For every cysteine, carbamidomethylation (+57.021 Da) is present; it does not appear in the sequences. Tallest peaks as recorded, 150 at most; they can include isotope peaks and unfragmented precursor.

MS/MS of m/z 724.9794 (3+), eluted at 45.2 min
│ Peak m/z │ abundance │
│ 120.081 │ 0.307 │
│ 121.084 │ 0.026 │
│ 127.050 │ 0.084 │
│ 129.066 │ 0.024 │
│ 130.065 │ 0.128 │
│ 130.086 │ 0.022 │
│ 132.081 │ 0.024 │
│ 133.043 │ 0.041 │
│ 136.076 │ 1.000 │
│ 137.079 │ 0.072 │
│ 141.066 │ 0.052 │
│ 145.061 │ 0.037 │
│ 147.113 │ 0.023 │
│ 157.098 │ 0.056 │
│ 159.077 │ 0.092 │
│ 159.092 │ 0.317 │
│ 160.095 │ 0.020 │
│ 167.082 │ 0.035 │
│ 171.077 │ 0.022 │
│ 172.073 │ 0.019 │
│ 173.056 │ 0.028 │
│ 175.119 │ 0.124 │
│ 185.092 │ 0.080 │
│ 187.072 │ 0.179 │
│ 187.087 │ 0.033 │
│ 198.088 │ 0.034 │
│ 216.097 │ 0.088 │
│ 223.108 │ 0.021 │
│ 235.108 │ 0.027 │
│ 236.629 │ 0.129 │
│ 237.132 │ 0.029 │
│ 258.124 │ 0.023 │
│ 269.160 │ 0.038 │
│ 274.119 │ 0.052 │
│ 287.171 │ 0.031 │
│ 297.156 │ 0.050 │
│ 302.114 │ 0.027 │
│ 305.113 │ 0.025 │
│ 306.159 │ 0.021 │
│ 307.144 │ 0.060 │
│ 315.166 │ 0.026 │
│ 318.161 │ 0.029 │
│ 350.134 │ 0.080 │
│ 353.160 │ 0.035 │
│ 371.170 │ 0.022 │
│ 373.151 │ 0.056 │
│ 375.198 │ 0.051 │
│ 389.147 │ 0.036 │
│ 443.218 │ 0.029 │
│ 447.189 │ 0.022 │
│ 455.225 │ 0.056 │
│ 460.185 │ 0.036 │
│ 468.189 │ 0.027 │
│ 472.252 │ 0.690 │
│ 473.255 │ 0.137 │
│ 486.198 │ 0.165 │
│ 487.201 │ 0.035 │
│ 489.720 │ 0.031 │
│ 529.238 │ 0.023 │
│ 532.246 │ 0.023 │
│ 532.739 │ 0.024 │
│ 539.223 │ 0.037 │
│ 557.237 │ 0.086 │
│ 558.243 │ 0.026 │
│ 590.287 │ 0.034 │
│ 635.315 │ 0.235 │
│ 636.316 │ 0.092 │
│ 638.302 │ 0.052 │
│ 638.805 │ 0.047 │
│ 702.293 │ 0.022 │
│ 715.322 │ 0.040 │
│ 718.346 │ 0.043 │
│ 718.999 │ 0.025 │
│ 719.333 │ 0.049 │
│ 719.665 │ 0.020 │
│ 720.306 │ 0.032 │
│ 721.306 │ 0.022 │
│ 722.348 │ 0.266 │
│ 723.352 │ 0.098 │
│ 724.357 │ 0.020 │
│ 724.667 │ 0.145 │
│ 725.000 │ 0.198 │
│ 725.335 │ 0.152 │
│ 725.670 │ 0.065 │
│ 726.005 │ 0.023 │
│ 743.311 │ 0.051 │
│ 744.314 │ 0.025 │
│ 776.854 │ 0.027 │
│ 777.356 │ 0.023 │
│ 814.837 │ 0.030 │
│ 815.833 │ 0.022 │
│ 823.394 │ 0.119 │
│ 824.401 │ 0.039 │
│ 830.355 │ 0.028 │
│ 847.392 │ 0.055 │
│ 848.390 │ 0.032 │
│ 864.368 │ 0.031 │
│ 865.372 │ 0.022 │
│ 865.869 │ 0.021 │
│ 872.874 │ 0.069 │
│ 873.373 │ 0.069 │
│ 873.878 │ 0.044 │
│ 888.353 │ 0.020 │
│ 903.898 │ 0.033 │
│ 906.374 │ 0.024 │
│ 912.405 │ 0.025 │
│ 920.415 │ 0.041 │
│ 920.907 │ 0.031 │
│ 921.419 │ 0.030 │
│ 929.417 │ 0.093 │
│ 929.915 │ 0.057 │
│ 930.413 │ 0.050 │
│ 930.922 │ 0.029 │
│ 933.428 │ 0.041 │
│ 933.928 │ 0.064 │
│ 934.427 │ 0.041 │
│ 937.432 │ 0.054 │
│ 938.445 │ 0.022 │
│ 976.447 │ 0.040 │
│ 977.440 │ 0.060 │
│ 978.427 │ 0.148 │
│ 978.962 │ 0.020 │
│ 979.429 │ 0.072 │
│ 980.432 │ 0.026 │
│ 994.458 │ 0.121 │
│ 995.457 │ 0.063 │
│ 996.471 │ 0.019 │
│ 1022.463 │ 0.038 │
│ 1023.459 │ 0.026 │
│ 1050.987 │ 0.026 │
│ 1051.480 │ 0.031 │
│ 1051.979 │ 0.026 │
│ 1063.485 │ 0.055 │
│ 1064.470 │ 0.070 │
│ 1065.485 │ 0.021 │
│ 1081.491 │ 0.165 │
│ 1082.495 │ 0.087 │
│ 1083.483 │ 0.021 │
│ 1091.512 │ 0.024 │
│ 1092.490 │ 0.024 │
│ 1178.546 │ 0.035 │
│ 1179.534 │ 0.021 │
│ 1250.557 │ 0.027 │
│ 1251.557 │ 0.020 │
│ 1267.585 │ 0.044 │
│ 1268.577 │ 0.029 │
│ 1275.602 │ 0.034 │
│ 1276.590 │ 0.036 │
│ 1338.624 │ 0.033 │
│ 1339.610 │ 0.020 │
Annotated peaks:
- 175.119: y1+
- 375.198: y3+
- 472.252: y4+
- 236.629: y4++
- 635.315: y5+
- 318.161: y5++
- 722.348: y6+
- 823.394: y7+
- 937.432: y8+
- 994.458: y9+
- 1081.491: y10+
- 912.405: y16++
- 187.072: b2+
- 350.134: b3+
- 447.189: b4+
- 720.306: b6+
- 455.225: y4-NH3+
- 353.160: y6-NH3++
- 920.415: y8-NH3+
- 976.447: y9-H2O+
- 977.440: y9-NH3+
- 1063.485: y10-H2O+
- 1064.470: y10-NH3+
- 532.246: y10-H2O++
- 532.739: y10-NH3++
- 903.898: y16-NH3++
- 702.293: b6-H2O+
- 888.353: b8-H2O+
- 159.077: a2+
- 127.050: internal SG-H2O
- 145.061: internal SG
- 157.098: internal PS-CO
- 167.082: internal PS-H2O
- 172.073: internal GN
- 185.092: internal PS
- 198.088: internal NT-H2O
- 216.097: internal NT
- 258.124: internal AW
- 274.119: internal SW
- 302.114: internal WD
- 371.170: internal PSW
- 373.151: internal WDA
- 389.147: internal SWD
- 460.185: internal SWDA
- 486.198: internal PSWD
- 557.237: internal PSWDA
- 743.311: internal PSWDAW
- 136.076: immonium Y
- 159.092: immonium W
- 137.079: immonium Y M+1
- 160.095: immonium W M+1
- 237.132: y4++ M+1
- 473.255: y4+ M+1
- 487.201: internal PSWD M+1
- 558.243: internal PSWDA M+1
- 636.316: y5+ M+1
- 721.306: b6+ M+1
- 723.352: y6+ M+1
- 724.357: y6+ M+2
- 744.314: internal PSWDAW M+1
- 824.401: y7+ M+1
- 921.419: y8-NH3+ M+1
- 995.457: y9+ M+1
- 1082.495: y10+ M+1
Candidates, best first:
1. GEYPSWDAWSGNTSYPAER - confident
Chemical formula: C97H129N25O33
Calculated monoisotopic mass: 2171.9185 Da
Intensity explained: 61%
Cleavages seen: 13 of 18
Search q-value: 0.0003
Observed mass: 2171.916 Da

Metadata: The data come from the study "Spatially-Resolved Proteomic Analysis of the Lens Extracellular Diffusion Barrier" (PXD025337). Sample: Bos taurus. The digesting enzyme was trypsin. Instrument = Q Exactive Plus; fragmentation = HCD.